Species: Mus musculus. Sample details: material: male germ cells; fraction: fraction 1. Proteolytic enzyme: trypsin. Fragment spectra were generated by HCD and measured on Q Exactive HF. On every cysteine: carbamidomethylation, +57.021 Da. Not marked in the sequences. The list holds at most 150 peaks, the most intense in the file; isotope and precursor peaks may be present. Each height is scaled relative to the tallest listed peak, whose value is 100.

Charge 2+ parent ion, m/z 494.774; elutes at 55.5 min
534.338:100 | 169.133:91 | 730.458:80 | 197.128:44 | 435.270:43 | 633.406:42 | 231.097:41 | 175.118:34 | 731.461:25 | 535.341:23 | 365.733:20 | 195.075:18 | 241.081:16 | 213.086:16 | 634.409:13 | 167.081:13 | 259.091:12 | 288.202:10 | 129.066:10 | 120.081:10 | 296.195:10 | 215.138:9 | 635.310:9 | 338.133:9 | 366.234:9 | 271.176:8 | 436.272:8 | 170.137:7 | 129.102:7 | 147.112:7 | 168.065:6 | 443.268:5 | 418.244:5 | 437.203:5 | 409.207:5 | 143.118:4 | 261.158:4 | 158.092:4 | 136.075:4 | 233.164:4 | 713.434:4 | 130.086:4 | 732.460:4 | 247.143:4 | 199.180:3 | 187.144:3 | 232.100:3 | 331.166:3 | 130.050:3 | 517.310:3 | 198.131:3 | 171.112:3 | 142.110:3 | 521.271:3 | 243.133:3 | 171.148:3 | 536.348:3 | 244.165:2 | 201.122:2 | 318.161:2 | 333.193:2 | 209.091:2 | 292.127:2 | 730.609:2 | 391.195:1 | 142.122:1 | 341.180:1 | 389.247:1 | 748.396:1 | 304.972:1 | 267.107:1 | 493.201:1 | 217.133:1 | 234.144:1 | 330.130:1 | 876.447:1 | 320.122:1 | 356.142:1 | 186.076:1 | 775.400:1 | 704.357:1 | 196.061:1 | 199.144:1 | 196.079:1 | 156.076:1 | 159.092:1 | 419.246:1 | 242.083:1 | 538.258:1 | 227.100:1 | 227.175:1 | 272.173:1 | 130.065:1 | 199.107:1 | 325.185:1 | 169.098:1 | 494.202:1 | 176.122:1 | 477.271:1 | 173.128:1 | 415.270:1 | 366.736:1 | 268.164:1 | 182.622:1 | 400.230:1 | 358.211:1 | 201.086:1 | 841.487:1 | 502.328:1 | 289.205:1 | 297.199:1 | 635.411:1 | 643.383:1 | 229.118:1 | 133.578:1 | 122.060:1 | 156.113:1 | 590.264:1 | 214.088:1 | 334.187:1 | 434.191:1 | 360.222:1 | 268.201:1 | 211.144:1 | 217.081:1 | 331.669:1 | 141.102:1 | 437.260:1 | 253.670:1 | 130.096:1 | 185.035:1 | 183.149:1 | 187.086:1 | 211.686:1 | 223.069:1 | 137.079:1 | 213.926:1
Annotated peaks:
y1	175.118
y2	288.202
y3	435.270
y4	534.338
y5	633.406
y6	730.458
y6^2+	365.733
b2	259.091
b3	356.142
y1-17	158.092
y2-17	271.176
y3-17	418.244
y4-17	517.310
y6-17	713.434
y7-18	841.487
b2-18	241.081
b3-18	338.133
b4-18	437.203
a2	231.097
internal-PV-28	169.133
internal-VV-28	171.148
internal-PV	197.128
internal-EP-28	199.107
internal-VV	199.144
internal-EP-18	209.091
internal-EP	227.100
internal-FL-28	233.164
internal-VF	247.143
internal-FL	261.158
internal-PVV	296.195
Imm-F	120.081
internal-PV-28 iso1	170.137
y1 iso1	176.122
internal-PV iso1	198.131
a2 iso1	232.100
b2-18 iso1	242.083
y2 iso1	289.205
internal-PVV iso1	297.199
y6^2+ iso1	366.234
y6^2+ iso2	366.736
y3-17 iso1	419.246
y3 iso1	436.272
y4 iso1	535.341
y4 iso2	536.348
y5 iso1	634.409
y5 iso2	635.411
y6 iso1	731.461
y6 iso2	732.460
First choice: EEPVVFLR
Confidence: very strong, 99%
Modified residues: none; Molecular formula: C46H73N11O13; Calculated monoisotopic mass: 987.5389 Da; Intensity explained: 77%; Bond coverage: 6 of 7; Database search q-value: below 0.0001; Source protein: Paladin (Pald1, P70261); Protein positions: 168-175; Stretches of unproven order: none